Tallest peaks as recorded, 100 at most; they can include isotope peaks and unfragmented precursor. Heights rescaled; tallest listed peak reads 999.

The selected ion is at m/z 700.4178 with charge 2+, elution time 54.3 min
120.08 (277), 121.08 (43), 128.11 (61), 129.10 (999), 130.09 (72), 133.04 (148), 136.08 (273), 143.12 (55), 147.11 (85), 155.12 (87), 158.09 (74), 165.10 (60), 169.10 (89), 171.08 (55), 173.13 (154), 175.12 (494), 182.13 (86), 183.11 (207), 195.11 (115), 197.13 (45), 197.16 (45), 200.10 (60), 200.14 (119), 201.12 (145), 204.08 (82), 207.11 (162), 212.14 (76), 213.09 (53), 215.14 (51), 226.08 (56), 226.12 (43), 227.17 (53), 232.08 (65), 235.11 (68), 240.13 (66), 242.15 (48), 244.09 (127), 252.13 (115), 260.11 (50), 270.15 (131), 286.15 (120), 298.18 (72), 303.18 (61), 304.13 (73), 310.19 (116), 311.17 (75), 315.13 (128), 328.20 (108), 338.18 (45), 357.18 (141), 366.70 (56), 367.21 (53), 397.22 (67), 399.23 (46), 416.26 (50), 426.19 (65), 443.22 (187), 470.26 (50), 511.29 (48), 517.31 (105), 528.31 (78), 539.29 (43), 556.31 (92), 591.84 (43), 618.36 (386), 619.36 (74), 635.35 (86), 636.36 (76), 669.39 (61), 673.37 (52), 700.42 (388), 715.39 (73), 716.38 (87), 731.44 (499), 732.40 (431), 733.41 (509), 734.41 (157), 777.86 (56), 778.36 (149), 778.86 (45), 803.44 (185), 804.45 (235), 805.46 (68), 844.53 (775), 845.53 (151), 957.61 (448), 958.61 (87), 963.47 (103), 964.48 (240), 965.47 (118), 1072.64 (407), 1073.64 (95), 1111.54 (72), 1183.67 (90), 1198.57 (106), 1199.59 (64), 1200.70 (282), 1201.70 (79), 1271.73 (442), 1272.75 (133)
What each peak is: y1-NH3 158.09, y1 175.12, b2-H2O 182.13, b2-NH3 183.11, IT-H2O internal 197.13, AQ internal 200.10, b2 200.14, IT internal 215.14, IL internal 227.17, IQ internal 242.15, QD internal 244.09, y2-NH3 286.15, y2 303.18, b3-H2O 310.19, b3-NH3 311.17, AQD internal 315.13, b3 328.20, QDI internal 357.18, y3-NH3 399.23, y3 416.26, b4-NH3 426.19, b4 443.22, QDIL internal 470.26, y4 517.31, y9-NH3++ 528.31, b5 556.31, y10-H2O++ 591.84, y5 618.36, y5 isotope 619.36, b6 669.39, p++ 700.42, y6 731.44, y7 844.53, y7 isotope 845.53, y8 957.61, y8 isotope 958.61, y9 1072.64, y9 isotope 1073.64, y10-NH3 1183.67, y10 1200.70, y10 isotope 1201.70, y11 1271.73, y11 isotope 1272.75
Match: KAQDILITTIQR
Match confidence: firm
Alternative assignments: none found
Molecular formula: C61H110N18O19
Calculated monoisotopic mass: 1398.8195 Da
Precursor mass error: +1.1 ppm
Probably mixed in: VTSFC(+57.02)APPTVYR (2+), giving b2 201.12, y2 338.18, y5 635.35, y6 732.40, y7 803.44, y8 963.47

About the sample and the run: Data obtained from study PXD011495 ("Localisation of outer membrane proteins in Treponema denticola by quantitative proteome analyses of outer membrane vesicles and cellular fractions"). The biological source of the sample is Treponema denticola ATCC 35405. Recorded for this sample: strain: ATCC 35405. Proteolysis was carried out with trypsin. Spectra were acquired on Q Exactive.